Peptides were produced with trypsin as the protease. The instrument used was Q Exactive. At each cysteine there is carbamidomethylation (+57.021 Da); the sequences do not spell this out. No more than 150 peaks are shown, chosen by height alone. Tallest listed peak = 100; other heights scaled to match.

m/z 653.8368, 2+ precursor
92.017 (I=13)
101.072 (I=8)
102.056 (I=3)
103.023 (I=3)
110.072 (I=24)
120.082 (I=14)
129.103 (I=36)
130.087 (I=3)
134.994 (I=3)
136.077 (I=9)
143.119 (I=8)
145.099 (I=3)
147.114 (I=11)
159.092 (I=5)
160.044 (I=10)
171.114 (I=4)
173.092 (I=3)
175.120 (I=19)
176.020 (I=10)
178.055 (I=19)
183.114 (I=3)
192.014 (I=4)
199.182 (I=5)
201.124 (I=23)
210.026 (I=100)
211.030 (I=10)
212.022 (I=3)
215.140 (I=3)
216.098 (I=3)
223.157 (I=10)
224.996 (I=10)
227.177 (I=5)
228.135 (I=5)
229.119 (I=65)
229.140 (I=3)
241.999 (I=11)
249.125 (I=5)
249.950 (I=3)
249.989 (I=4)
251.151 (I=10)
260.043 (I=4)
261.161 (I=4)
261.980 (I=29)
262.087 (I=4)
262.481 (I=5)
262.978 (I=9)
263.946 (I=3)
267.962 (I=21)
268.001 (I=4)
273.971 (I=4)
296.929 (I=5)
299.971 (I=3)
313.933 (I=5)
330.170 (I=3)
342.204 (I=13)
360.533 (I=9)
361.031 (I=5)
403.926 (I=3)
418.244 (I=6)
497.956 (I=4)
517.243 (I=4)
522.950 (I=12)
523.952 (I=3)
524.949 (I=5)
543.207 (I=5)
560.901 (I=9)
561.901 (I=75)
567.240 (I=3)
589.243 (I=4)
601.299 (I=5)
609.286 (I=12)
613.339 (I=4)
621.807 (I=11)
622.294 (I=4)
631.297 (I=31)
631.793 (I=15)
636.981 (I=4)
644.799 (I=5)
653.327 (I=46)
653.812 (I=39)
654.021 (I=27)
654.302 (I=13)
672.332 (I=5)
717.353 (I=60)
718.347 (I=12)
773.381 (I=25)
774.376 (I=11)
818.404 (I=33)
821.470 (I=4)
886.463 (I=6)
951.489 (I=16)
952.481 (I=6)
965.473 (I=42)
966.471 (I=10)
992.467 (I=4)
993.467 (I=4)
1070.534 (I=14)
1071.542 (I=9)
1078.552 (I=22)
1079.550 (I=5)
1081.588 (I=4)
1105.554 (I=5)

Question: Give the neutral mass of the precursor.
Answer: 1305.659 Da, the result of (m/z minus 1.00728) times 2.

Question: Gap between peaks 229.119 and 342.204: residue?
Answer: Between the peaks lies a gap of 113.085, matching leucine or isoleucine (L/I), for which the residue mass is 113.084.

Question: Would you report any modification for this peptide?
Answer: No, nothing to report.

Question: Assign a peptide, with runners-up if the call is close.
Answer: VEIFTPSDATAR
How sure: very strong

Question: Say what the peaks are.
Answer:
m/z 229.119: b2
m/z 717.353: y7
m/z 965.473: y9
m/z 818.404: y8
m/z 201.124: a2
m/z 1078.552: y10
m/z 175.120: y1
m/z 120.082: imm(F)
m/z 342.204: b3
m/z 966.471: y9+i
m/z 418.244: y4
m/z 1079.550: y10+i
m/z 102.056: imm(E)

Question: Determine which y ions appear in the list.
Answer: y1, y4, y7, y8, y9 and y10.

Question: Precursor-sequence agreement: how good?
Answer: Error +2.0 ppm vs. calculated m/z 653.8355.

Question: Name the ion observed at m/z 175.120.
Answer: The peak at m/z 175.120 is y1: the last residue (R), charge 1+.